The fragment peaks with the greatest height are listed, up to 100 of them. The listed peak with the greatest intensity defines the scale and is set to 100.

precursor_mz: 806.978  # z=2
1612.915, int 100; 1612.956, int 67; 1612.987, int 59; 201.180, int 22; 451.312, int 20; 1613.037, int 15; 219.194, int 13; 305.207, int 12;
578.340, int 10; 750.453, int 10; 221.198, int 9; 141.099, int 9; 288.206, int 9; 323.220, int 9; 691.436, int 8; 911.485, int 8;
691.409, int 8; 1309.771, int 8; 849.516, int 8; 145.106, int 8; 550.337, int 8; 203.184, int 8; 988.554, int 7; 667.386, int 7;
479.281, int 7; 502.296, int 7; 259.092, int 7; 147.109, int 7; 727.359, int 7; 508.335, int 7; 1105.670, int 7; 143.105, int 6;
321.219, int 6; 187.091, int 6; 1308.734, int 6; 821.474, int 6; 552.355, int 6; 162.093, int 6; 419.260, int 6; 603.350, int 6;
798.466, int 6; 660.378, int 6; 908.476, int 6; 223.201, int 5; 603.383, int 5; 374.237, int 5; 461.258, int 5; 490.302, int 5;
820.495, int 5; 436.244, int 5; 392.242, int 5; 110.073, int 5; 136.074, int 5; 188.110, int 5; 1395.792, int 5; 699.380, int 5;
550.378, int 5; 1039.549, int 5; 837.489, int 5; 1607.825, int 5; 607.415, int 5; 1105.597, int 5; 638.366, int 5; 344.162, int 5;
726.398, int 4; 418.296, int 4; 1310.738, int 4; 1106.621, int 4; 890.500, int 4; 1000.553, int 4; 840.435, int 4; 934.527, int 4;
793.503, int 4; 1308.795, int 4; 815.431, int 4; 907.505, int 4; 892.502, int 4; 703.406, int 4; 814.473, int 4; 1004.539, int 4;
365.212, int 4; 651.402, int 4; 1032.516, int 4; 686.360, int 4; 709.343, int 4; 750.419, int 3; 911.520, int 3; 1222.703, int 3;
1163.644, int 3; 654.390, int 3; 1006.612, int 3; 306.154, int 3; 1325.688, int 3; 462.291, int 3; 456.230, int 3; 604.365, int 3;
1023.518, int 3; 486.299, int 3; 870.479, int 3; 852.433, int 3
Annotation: 451.312: y1 +K[+304.2054] | 508.335: y2 +G | 607.415: y3 +V | 793.503: y5 +SV | 392.242: b1 +[+304.2054]-S | 479.281: b2 +S | 578.340: b3 +V | 691.436: b4 +L | 907.505: b6 +ES | 461.258: b2-H2O | 988.554: b7-H2O | 550.337: a3 | 798.466: p-NH3 2+ | 1612.956: p
Proposed peptide: [+304.2054]-SSVLESVVGK[+304.2054] (0.90)
Elemental formula: C57[13C]14H125N17[15N]2O22
Explained intensity: 20%
Measured neutral mass: 1611.941 Da

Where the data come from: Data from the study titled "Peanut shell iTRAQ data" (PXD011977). The origin of the sample is Arachis hypogaea. Experimental condition: run type: fraction series; material: shell; extract: high-pH reversed-phase peptide fraction; itraq channels: mixed treatment conditions. The digesting enzyme was trypsin. Acquisition instrument: TripleTOF 5600.